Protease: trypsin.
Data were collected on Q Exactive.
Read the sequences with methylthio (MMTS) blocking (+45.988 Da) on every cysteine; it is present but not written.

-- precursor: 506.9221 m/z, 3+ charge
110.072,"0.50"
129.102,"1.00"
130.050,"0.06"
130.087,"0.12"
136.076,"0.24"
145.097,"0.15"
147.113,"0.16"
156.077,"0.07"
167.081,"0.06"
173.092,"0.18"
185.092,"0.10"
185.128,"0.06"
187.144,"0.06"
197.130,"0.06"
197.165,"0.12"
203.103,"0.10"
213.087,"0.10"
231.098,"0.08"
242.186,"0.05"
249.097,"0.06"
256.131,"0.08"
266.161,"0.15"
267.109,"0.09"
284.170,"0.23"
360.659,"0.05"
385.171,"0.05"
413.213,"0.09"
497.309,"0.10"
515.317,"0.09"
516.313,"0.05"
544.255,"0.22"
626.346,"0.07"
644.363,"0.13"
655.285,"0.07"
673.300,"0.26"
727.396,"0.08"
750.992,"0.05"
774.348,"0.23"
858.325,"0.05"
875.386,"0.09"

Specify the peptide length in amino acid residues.
Residues: 13.

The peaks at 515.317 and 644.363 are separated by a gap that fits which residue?
Gap: 129.046 | Match: glutamate (E) | Residue mass: 129.043

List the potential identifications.
KITATETTEMEHK
Conf.: secure, 99%

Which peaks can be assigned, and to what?
y1 = 147.11 | y2 = 284.17 | y3 = 413.21 | y4 = 544.26 | y5 = 673.30 | y6 = 774.35 | y7 = 875.39 | b2 = 242.19 | b5 = 515.32 | b6 = 644.36 | y1-H2O = 129.10 | y1-NH3 = 130.09 | y2-H2O = 266.16 | y5-H2O = 655.29 | b5-H2O = 497.31 | b6-H2O = 626.35 | b7-H2O = 727.40 | int. TA-CO = 145.10 | int. TA = 173.09 | int. TT-H2O = 185.09 | int. TT = 203.10 | int. TE-H2O = 213.09 | int. TE = 231.10 | int. EH-H2O = 249.10 | int. EH = 267.11 | Imm-H = 110.07

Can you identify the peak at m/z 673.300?
The ion at m/z 673.300 is y5, corresponding to the last 5 residues (EMEHK), charge 1+.

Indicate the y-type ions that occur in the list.
y1, y2, y3, y4, y5, y6 and y7.

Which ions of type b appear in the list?
b2, b5 and b6.

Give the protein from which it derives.
LOW QUALITY PROTEIN: titin (LOC103524768, A0A3Q0IN52), residues 4250 to 4262 (not unique: other genes encoding it, 1).